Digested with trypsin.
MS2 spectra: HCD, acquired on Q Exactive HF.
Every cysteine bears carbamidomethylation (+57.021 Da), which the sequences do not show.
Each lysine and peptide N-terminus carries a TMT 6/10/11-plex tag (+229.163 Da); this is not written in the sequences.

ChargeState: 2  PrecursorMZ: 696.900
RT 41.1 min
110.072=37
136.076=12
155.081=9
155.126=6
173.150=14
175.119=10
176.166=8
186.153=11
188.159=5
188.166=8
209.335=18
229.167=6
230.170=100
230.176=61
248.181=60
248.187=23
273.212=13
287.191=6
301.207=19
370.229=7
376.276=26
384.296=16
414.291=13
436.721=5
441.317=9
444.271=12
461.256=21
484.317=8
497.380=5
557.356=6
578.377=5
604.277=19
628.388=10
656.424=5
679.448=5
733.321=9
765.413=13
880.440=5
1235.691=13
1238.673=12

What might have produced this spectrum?
ALVDGCATK [99%]

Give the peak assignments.
cleaved tag at 230.17, a1 at 273.21, b1 at 301.21, y1 at 376.28, b2 at 414.29, b4 at 628.39, y5 at 765.41, y6 at 880.44

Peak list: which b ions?
b1, b2 and b4.

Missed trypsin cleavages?
The peptide contains none.

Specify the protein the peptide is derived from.
Collagen alpha-1(V) chain (COL5A1, P20908), residues 1784 to 1792.

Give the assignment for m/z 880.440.
The signal at m/z 880.440 is annotated y6: the last 6 residues (DGCATK), charge 1+.